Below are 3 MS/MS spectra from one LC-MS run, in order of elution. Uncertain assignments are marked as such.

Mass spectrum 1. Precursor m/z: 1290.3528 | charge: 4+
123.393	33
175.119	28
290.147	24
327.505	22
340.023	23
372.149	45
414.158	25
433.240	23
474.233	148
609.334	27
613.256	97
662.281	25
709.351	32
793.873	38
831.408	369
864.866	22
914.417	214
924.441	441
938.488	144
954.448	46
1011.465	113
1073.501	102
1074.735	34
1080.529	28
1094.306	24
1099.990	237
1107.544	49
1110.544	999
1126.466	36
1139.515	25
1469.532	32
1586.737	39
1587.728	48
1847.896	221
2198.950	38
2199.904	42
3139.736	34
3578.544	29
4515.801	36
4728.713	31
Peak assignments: nothing assigned
What it could be: not identified

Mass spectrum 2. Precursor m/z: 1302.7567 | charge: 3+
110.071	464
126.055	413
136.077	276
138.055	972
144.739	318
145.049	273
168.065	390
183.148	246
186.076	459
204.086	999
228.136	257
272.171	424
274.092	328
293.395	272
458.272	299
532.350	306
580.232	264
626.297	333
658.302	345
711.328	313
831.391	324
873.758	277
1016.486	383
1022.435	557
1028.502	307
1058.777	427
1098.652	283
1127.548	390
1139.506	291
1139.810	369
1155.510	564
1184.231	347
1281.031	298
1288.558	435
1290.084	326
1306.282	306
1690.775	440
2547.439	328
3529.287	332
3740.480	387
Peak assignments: nothing assigned
What it could be: not identified

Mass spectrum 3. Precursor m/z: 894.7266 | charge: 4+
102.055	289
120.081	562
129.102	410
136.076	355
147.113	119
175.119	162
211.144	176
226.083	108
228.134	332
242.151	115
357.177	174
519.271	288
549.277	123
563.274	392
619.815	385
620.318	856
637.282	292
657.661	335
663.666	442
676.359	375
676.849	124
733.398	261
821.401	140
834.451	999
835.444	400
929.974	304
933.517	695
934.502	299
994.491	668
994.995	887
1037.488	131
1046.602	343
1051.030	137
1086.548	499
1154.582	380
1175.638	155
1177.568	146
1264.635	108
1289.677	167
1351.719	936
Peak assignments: nothing assigned
What it could be: unassigned

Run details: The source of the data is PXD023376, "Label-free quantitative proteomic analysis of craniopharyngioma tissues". Sample organism: Homo sapiens. Experimental condition: material: tumor tissue; clinical group: papillary craniopharyngioma. The sample was digested using trypsin. Fragment spectra were generated by HCD and measured on Q Exactive Plus.